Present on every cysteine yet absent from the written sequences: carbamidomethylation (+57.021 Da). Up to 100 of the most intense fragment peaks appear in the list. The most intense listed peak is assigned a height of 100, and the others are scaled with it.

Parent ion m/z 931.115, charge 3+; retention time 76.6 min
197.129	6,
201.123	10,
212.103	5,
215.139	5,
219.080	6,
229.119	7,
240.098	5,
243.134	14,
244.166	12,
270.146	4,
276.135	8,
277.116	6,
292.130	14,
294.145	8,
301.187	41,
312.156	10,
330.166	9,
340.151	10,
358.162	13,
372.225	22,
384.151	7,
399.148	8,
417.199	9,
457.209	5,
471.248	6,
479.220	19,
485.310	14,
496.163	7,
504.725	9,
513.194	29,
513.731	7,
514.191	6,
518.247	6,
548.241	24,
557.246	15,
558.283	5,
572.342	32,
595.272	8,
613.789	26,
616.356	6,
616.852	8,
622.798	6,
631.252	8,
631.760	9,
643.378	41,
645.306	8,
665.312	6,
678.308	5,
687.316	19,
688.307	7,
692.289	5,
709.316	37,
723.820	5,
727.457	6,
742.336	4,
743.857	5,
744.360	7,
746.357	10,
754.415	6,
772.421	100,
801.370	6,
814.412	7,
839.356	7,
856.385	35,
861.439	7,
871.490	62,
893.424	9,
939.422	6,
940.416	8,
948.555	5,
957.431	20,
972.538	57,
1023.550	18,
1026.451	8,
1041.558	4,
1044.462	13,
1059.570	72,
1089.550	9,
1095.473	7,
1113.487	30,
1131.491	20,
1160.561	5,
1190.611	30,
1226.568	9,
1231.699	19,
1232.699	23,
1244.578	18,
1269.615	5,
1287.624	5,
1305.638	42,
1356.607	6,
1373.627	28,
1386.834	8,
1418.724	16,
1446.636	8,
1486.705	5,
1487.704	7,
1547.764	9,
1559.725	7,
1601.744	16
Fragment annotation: y2 +PK at 244.166; y3 +G at 301.187; y4 +A at 372.225; y5 +L at 485.310; y6 +S at 572.342; y7 +A at 643.378; y8 +E at 772.421; y9 +V at 871.490; y10 +T at 972.538; y11 +S at 1059.570; y12 +M at 1190.611; y13 +D at 1305.638; y14 +L at 1418.724; y15 +E at 1547.764; b2 +NP at 212.103; b4 +GD at 384.151; b5 +E at 513.194; b7 +PV at 709.316; b8 +F at 856.385; b9 +T at 957.431; b10 +S at 1044.462; b11 +S at 1131.491; b12 +L at 1244.578; b13 +E at 1373.627; b14 +L at 1486.705; b15 +D at 1601.744; y8-H2O at 754.415; y11-H2O at 1041.558; y13-H2O at 1287.624; b7-NH3 at 692.289; b8-NH3 at 839.356; b9-H2O at 939.422; b10-H2O at 1026.451; b11-H2O at 1113.487; b12-H2O at 1226.568; b13-NH3 at 1356.607; int. PV at 197.129; int. SL at 201.123; int. LE-CO at 215.139; int. MS at 219.080; int. LD at 229.119; int. LE at 243.134; int. SLE-H2O at 312.156; int. SLE at 330.166; int. ELD-H2O at 340.151; int. ELD at 358.162; int. PGDE at 399.148; int. SSLE at 417.199; int. LELD at 471.248; int. PGDEPV at 595.272; b5 isotope at 514.191; b14 isotope at 1487.704
Best match: NPGDEPVFTSSLELDMSTVEASLAGPK
ID confidence: moderate, 75%
Other possibilities: PNGDEPVFTSSLELDMSTVEASLAGPK - very low, 25%
The peaks leave doubt about the order of one residue pair.
Neutral mass: 2790.323 Da

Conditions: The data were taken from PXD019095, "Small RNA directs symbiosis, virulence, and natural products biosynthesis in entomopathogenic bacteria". The material is from Photorhabdus laumondii. Protein digestion was performed with trypsin. MS instrument: Q Exactive.